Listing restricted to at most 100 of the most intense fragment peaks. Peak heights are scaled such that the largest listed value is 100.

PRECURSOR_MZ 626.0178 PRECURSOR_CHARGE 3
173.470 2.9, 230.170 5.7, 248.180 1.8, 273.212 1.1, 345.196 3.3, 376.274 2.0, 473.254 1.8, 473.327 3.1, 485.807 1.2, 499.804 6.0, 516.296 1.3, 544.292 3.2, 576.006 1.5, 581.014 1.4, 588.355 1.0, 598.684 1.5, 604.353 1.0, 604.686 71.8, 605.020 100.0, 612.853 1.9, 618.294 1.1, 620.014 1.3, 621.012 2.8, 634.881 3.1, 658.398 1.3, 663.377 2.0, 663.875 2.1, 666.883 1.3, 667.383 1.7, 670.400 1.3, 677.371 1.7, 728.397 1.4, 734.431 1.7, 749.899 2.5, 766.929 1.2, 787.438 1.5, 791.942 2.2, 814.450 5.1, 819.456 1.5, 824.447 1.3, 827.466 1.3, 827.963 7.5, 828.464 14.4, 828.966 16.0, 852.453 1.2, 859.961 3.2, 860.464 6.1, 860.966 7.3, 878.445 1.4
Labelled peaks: 376.274 -> y1, 878.445 -> y5, 666.883 -> y7^2, 345.196 -> b1, 473.254 -> b2, 544.292 -> b3, 499.804 -> b5^2, 612.853 -> b7^2, 677.371 -> b8^2, 588.355 -> y3-CH4SO, 814.450 -> y5-CH4SO, 634.881 -> y7-CH4SO^2, 516.296 -> a3, 604.686 -> prec-CH4SO^3, 620.014 -> prec-H2O^3, 230.170 -> intact tag, 605.020 -> prec-CH4SO^3 13C, 667.383 -> y7^2 13C
Putative peptide: (tmt)-DQAPK(tmt)PEEM(ox)K(tmt) (confidence 90%)
Modifications: a TMT 6/10/11-plex tag on the N-terminus, a TMT 6/10/11-plex tag on K5, oxidation on M9 and a TMT 6/10/11-plex tag on K10 | Precursor mass error: -3.4 ppm | Share of listed intensity explained: 69% | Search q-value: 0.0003 | Protein match: PWWP domain-containing protein (CTHT_0009460, G0S0B8) | Residues: 394-403 | Species: Chaetomium thermophilum | Precursor neutral mass: 1875.032 Da | Residues the ladder does not order: P4-K5, P6-E7

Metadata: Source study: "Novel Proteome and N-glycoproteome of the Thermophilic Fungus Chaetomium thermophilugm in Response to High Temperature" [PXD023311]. Origin (species): Thermochaetoides thermophila. The sample: strain: CGMCC 3.17990; material: mycelium; medium: CCM medium; time: 3 days growth; temperature: 30, 50 and 55 °C mixed in one TMT set; fraction: 7. Proteolytic enzyme: trypsin. Spectra from Q Exactive Plus, fragmentation method HCD.